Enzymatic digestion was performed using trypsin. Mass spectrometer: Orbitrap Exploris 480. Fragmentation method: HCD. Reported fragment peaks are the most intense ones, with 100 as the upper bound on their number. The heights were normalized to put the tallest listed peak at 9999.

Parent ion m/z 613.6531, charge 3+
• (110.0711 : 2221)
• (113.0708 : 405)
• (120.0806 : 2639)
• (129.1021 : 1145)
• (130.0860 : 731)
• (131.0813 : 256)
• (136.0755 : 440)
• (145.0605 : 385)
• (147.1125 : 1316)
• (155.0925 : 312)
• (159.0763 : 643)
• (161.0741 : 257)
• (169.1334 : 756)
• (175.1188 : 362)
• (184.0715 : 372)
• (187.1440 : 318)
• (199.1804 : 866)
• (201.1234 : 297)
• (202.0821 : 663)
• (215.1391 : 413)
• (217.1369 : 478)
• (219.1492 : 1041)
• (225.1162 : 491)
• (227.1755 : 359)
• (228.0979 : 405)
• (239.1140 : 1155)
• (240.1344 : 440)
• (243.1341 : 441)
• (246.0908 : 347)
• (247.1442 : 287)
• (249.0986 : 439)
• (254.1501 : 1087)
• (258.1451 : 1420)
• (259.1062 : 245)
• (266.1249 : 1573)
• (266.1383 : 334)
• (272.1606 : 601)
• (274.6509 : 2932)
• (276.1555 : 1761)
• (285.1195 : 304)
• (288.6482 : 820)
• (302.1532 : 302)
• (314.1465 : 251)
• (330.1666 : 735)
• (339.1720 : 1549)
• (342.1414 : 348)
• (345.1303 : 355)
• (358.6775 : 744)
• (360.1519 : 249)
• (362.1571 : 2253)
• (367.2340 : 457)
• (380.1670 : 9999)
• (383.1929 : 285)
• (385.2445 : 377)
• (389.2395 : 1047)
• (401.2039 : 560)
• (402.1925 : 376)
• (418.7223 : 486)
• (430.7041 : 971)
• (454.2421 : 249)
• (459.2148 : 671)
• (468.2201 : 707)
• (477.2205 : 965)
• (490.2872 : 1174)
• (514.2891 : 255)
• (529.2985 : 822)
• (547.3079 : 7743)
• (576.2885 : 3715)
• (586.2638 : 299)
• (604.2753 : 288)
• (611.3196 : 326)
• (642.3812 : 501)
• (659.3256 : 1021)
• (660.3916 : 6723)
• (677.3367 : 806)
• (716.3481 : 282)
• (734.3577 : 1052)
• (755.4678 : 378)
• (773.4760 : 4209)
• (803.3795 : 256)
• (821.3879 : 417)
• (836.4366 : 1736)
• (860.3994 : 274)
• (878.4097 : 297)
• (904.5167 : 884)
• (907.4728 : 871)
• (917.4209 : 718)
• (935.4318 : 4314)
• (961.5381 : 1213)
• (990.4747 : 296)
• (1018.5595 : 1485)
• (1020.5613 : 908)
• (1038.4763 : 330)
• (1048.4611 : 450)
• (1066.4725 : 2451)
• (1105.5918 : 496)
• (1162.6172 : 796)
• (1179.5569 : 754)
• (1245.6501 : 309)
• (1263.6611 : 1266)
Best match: HQNPVTGSGGMLIGTIEK
Estimated confidence: 99%
Not ruled out: none
Chemical formula: C78H131N23O26S
Calculated monoisotopic mass: 1837.9356 Da
Mass error: +1.0 ppm
Observed mass: 1837.937 Da
Order not fixed by the main ion series: H1-Q2
Fragment ions: imm H at 110.0711, y1-H2O at 129.1021, y1-NH3 at 130.0860, internal-TG-CO at 131.0813, internal-GS at 145.0605, y1 at 147.1125, internal-TG at 159.0763, internal-GSG-H2O at 184.0715, internal-TI-CO at 187.1440, internal-LI-CO at 199.1804, internal-VT at 201.1234, internal-GSG at 202.0821, internal-TI at 215.1391, internal-LI at 227.1755, b4++ at 239.1140, internal-IE at 243.1341, internal-GGM at 246.0908, b2-NH3 at 249.0986, internal-IGT-H2O at 254.1501, y2-H2O at 258.1451, b2 at 266.1249, internal-IGT at 272.1606, y2 at 276.1555, b5++ at 288.6482, internal-GML at 302.1532, b6-H2O++ at 330.1666, b6++ at 339.1720, b7-H2O++ at 358.6775, b3-H2O at 362.1571, b3 at 380.1670, internal-LIGT at 385.2445, y3 at 389.2395, internal-GTIE at 401.2039, b8-H2O++ at 402.1925, b9-H2O++ at 430.7041, b4-H2O at 459.2148, b10++ at 468.2201, b4 at 477.2205, y4 at 490.2872, y5-H2O at 529.2985, y5 at 547.3079, b5 at 576.2885, y6-H2O at 642.3812, b6-H2O at 659.3256, y6 at 660.3916, b6 at 677.3367, b7-H2O at 716.3481, b7 at 734.3577, y7-H2O at 755.4678, y7 at 773.4760, b8-H2O at 803.3795, b8 at 821.3879, b9-H2O at 860.3994, b9 at 878.4097, y8 at 904.5167, b10-H2O at 917.4209, b10 at 935.4318, y9 at 961.5381, y10 at 1018.5595, a11 at 1038.4763, b11-H2O at 1048.4611, b11 at 1066.4725, y11 at 1105.5918, y12 at 1162.6172, b12 at 1179.5569, y13-H2O at 1245.6501, y13 at 1263.6611